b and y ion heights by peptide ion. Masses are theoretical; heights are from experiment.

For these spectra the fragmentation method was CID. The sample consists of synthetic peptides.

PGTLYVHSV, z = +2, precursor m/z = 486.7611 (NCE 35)
	[155.081,13%] "b2"
	[205.118,23%] "y2"
	[256.129,23%] "b3"
	[302.658,10%] "y5^2+"
	[342.177,58%] "y3"
	[359.200,7%] "y6^2+"
	[369.213,21%] "b4"
	[384.706,55%] "b7^2+"
	[409.724,4%] "y7^2+"
	[428.222,100%] "b8^2+"
	[438.235,19%] "y8^2+"
	[441.246,53%] "y4"
	[532.277,27%] "b5"
	[604.309,80%] "y5"
	[631.345,41%] "b6"
	[717.393,32%] "y6"
	[768.404,33%] "b7"
	[818.441,27%] "y7"
	[855.436,3%] "b8"
	[875.462,22%] "y8"

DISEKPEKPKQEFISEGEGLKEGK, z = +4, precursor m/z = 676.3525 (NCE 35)
	[204.134,8%] "y2"
	[229.118,7%] "b2"
	[316.150,14%] "b3"
	[333.177,5%] "y3"
	[345.177,3%] "y10^3+"
	[380.714,1%] "y7^2+"
	[409.224,19%] "y8^2+"
	[427.566,8%] "b11^3+"
	[445.193,4%] "b4"
	[461.272,9%] "y4"
	[473.746,5%] "y9^2+"
	[517.262,14%] "y10^2+"
	[519.603,1%] "b13^3+"
	[557.298,1%] "b14^3+"
	[573.288,3%] "b5"
	[574.356,9%] "y5"
	[576.817,7%] "b10^2+"
	[586.309,3%] "b15^3+"
	[592.644,18%] "y16^3+"
	[629.323,9%] "b16^3+"
	[631.377,39%] "y6"
	[635.342,24%] "y17^3+"
	[640.846,5%] "b11^2+"
	[648.330,84%] "b17^3+"
	[691.344,4%] "b18^3+"
	[705.367,11%] "b12^2+"
	[710.707,49%] "y19^3+"
	[711.859,30%] "y13^2+"
	[748.046,9%] "b20^3+"
	[753.406,39%] "y20^3+"
	[760.420,8%] "y7"
	[775.888,12%] "y14^2+"
	[778.901,9%] "b13^2+"
	[790.744,7%] "b21^3+"
	[796.420,11%] "y21^3+"
	[799.383,14%] "b7"
	[817.441,30%] "y8"
	[825.431,38%] "y22^3+"
	[833.759,100%] "b22^3+"
	[835.443,34%] "b14^2+"
	[839.936,3%] "y15^2+"
	[852.766,11%] "b23^3+"
	[878.959,15%] "b15^2+"
	[888.462,18%] "y16^2+"
	[927.478,8%] "b8"
	[943.481,26%] "b16^2+"
	[946.484,8%] "y9"
	[952.510,5%] "y17^2+"
	[971.991,9%] "b17^2+"
	[1017.031,3%] "y18^2+"
	[1033.516,19%] "y10"
	[1036.513,18%] "b18^2+"
	[1065.557,19%] "y19^2+"
	[1121.566,14%] "b20^2+"
	[1146.600,3%] "y11"
	[1185.613,3%] "b21^2+"

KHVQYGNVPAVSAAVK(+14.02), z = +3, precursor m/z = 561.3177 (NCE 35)
	[365.230,2%] "b3"
	[378.734,73%] "y8^2+"
	[402.271,2%] "y4"
	[414.212,7%] "b7^2+"
	[428.269,4%] "y9^2+"
	[463.746,100%] "b8^2+"
	[489.303,7%] "y5"
	[493.288,2%] "b4"
	[512.272,8%] "b9^2+"
	[547.791,6%] "b10^2+"
	[588.372,9%] "y6"
	[595.332,1%] "y12^2+"
	[597.325,6%] "b11^2+"
	[640.841,3%] "b12^2+"
	[656.352,1%] "b5"
	[659.409,9%] "y7"
	[708.896,2%] "y14^2+"
	[711.878,1%] "b14^2+"
	[713.373,1%] "b6"
	[756.461,89%] "y8"
	[761.412,1%] "b15^2+"
	[827.416,5%] "b7"
	[926.484,36%] "b8"

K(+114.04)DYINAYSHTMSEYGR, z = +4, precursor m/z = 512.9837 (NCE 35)
	[198.106,2%] "y3^2+"
	[232.140,3%] "y2"
	[306.143,5%] "y5^2+"
	[317.663,4%] "b4^2+"
	[356.491,1%] "y9^3+"
	[358.172,3%] "b2"
	[374.685,19%] "b5^2+"
	[395.204,14%] "y3"
	[402.856,2%] "b9^3+"
	[410.203,25%] "b6^2+"
	[410.845,12%] "y10^3+"
	[422.187,2%] "y7^2+"
	[434.524,11%] "y11^3+"
	[436.539,2%] "b10^3+"
	[472.538,65%] "y12^3+"
	[480.219,5%] "b11^3+"
	[490.716,4%] "y8^2+"
	[491.735,12%] "b7^2+"
	[521.235,14%] "b3"
	[524.246,5%] "y4"
	[534.232,46%] "y9^2+"
	[535.251,26%] "b8^2+"
	[552.244,2%] "b13^3+"
	[564.588,3%] "y14^3+"
	[602.930,2%] "y15^3+"
	[603.781,2%] "b9^2+"
	[606.598,7%] "b14^3+"
	[611.278,11%] "y5"
	[615.764,100%] "y10^2+"
	[634.320,24%] "b4"
	[651.283,59%] "y11^2+"
	[654.304,5%] "b10^2+"
	[708.304,77%] "y12^2+"
	[719.825,6%] "b11^2+"
	[742.319,1%] "y6"
	[748.362,9%] "b5"
	[763.341,3%] "b12^2+"
	[764.846,1%] "y13^2+"
	[819.400,10%] "b6"
	[827.862,3%] "b13^2+"
	[843.367,1%] "y7"

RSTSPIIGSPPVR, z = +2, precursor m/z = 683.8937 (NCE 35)
	[244.140,2%] "b2"
	[345.188,4%] "b3"
	[363.219,4%] "y7^2+"
	[371.240,8%] "y3"
	[378.224,2%] "b7^2+"
	[406.735,4%] "b8^2+"
	[432.220,12%] "b4"
	[450.251,8%] "b9^2+"
	[468.293,47%] "y4"
	[498.777,2%] "b10^2+"
	[529.273,2%] "b5"
	[547.304,2%] "b11^2+"
	[555.325,10%] "y5"
	[562.327,2%] "y11^2+"
	[596.838,4%] "b12^2+"
	[612.346,31%] "y6"
	[642.357,33%] "b6"
	[725.430,22%] "y7"
	[755.441,35%] "b7"
	[812.462,16%] "b8"
	[838.515,8%] "y8"
	[899.495,100%] "b9"
	[935.567,55%] "y9"
	[996.547,6%] "b10"
	[1022.599,20%] "y10"
	[1093.600,2%] "b11"
	[1123.647,27%] "y11"
	[1192.668,53%] "b12"
	[1210.679,53%] "y12"

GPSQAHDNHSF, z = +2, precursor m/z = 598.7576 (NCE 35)
	[242.114,1%] "b3"
	[253.118,7%] "y2"
	[370.172,2%] "b4"
	[378.657,1%] "y6^2+"
	[390.177,4%] "y3"
	[414.175,5%] "y7^2+"
	[441.209,5%] "b5"
	[472.702,51%] "b9^2+"
	[478.204,6%] "y8^2+"
	[504.220,19%] "y4"
	[516.218,100%] "b10^2+"
	[521.720,23%] "y9^2+"
	[570.247,9%] "y10^2+"
	[578.268,27%] "b6"
	[619.247,11%] "y5"
	[693.295,23%] "b7"
	[756.306,25%] "y6"
	[807.338,6%] "b8"
	[827.343,16%] "y7"
	[944.397,15%] "b9"
	[955.402,4%] "y8"
	[1042.434,5%] "y9"

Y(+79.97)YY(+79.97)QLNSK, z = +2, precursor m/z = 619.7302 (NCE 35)
	[234.145,24%] "y2"
	[295.169,2%] "y5^2+"
	[348.188,31%] "y3"
	[407.100,65%] "b2"
	[416.684,4%] "y6^2+"
	[461.272,58%] "y4"
	[498.215,9%] "y7^2+"
	[589.330,66%] "y5"
	[650.130,37%] "b3"
	[778.188,52%] "b4"
	[832.360,100%] "y6"
	[891.273,24%] "b5"
	[995.423,3%] "y7"
	[1005.315,36%] "b6"
	[1092.348,18%] "b7"

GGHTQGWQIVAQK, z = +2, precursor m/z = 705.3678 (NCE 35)
	[252.109,9%] "b3"
	[275.171,6%] "y2"
	[346.208,32%] "y3"
	[353.157,18%] "b4"
	[445.277,29%] "y4"
	[481.215,21%] "b5"
	[483.233,6%] "b9^2+"
	[532.767,9%] "b10^2+"
	[538.237,6%] "b6"
	[558.361,21%] "y5"
	[568.286,6%] "b11^2+"
	[579.817,3%] "y10^2+"
	[632.315,9%] "b12^2+"
	[648.346,100%] "y11^2+"
	[686.420,21%] "y6"
	[724.316,12%] "b7"
	[852.375,15%] "b8"
	[872.499,18%] "y7"
	[929.520,65%] "y8"
	[965.459,32%] "b9"
	[1057.579,35%] "y9"
	[1064.527,53%] "b10"
	[1135.564,21%] "b11"
	[1158.627,32%] "y10"
	[1263.623,15%] "b12"

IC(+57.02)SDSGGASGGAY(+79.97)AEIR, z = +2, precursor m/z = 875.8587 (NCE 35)
	[274.122,8%] "b2"
	[288.203,13%] "y2"
	[361.154,3%] "b3"
	[417.246,9%] "y3"
	[458.700,4%] "y8^2+"
	[476.181,15%] "b4"
	[488.283,25%] "y4"
	[502.216,2%] "y9^2+"
	[563.213,6%] "b5"
	[566.245,2%] "y11^2+"
	[620.234,6%] "b6"
	[638.272,3%] "y13^2+"
	[677.256,9%] "b7"
	[695.785,2%] "y14^2+"
	[731.312,49%] "y5"
	[739.301,21%] "y15^2+"
	[748.293,37%] "b8"
	[802.349,17%] "y6"
	[819.317,21%] "y16^2+"
	[835.325,37%] "b9"
	[859.371,58%] "y7"
	[892.346,7%] "b10"
	[916.392,83%] "y8"
	[949.368,8%] "b11"
	[1003.424,100%] "y9"
	[1020.405,13%] "b12"
	[1074.462,24%] "y10"
	[1131.483,30%] "y11"
	[1188.505,37%] "y12"
	[1263.435,12%] "b13"
	[1275.536,37%] "y13"
	[1334.472,8%] "b14"
	[1390.563,15%] "y14"
	[1463.515,12%] "b15"
	[1477.595,50%] "y15"
	[1576.599,8%] "b16"

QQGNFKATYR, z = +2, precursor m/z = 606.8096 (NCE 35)
	[338.182,20%] "y2"
	[439.230,40%] "y3"
	[478.751,40%] "y8^2+"
	[510.267,100%] "y4"
	[542.780,40%] "y9^2+"
	[575.257,80%] "b5"
	[638.362,40%] "y5"
	[785.430,40%] "y6"
	[956.495,100%] "y8"

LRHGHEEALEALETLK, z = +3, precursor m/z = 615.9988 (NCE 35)
	[204.129,1%] "b3^2+"
	[260.197,5%] "y2"
	[270.192,5%] "b2"
	[301.169,13%] "b5^2+"
	[361.245,13%] "y3"
	[365.691,33%] "b6^2+"
	[407.251,4%] "b3"
	[430.212,60%] "b7^2+"
	[464.273,6%] "b4"
	[465.731,100%] "b8^2+"
	[490.287,18%] "y4"
	[494.290,7%] "y9^2+"
	[522.273,83%] "b9^2+"
	[558.811,7%] "y10^2+"
	[586.794,86%] "b10^2+"
	[601.332,38%] "b5"
	[603.371,42%] "y5"
	[622.313,24%] "b11^2+"
	[623.332,5%] "y11^2+"
	[674.408,49%] "y6"
	[678.855,32%] "b12^2+"
	[691.862,8%] "y12^2+"
	[720.372,6%] "y13^2+"
	[730.374,6%] "b6"
	[743.376,37%] "b13^2+"
	[788.902,10%] "y14^2+"
	[793.900,13%] "b14^2+"
	[803.451,96%] "y7"
	[850.442,18%] "b15^2+"
	[859.417,7%] "b7"
	[866.952,13%] "y15^2+"
	[916.535,40%] "y8"
	[930.454,8%] "b8"
	[987.572,32%] "y9"
	[1043.538,2%] "b9"
	[1116.615,14%] "y10"
	[1245.657,5%] "y11"

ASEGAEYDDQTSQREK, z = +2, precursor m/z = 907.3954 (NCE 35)
	[276.155,1%] "y2"
	[345.140,3%] "b4"
	[416.178,4%] "b5"
	[432.257,8%] "y3"
	[496.244,2%] "y8^2+"
	[545.220,6%] "b6"
	[560.315,4%] "y4"
	[635.289,11%] "y10^2+"
	[647.347,21%] "y5"
	[699.810,10%] "y11^2+"
	[708.284,8%] "b7"
	[735.329,11%] "y12^2+"
	[748.395,29%] "y6"
	[763.840,75%] "y13^2+"
	[823.310,20%] "b8"
	[828.361,31%] "y14^2+"
	[834.343,6%] "b15^2+"
	[871.877,9%] "y15^2+"
	[876.453,100%] "y7"
	[938.337,21%] "b9"
	[991.480,67%] "y8"
	[1066.396,4%] "b10"
	[1106.507,41%] "y9"
	[1167.444,4%] "b11"
	[1269.571,48%] "y10"
	[1382.534,1%] "b13"
	[1398.613,18%] "y11"
	[1469.650,2%] "y12"
	[1526.672,3%] "y13"
	[1538.635,3%] "b14"
	[1667.678,6%] "b15"

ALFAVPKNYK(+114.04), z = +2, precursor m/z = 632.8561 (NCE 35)
	[332.197,8%] "b3"
	[382.208,3%] "y5^2+"
	[403.234,21%] "b4"
	[424.219,2%] "y2"
	[431.743,4%] "y6^2+"
	[502.302,27%] "b5"
	[540.795,25%] "y8^2+"
	[597.338,1%] "y9^2+"
	[666.357,1%] "y4"
	[763.410,100%] "y5"
	[862.478,14%] "y6"
	[933.515,9%] "y7"
	[1080.584,3%] "y8"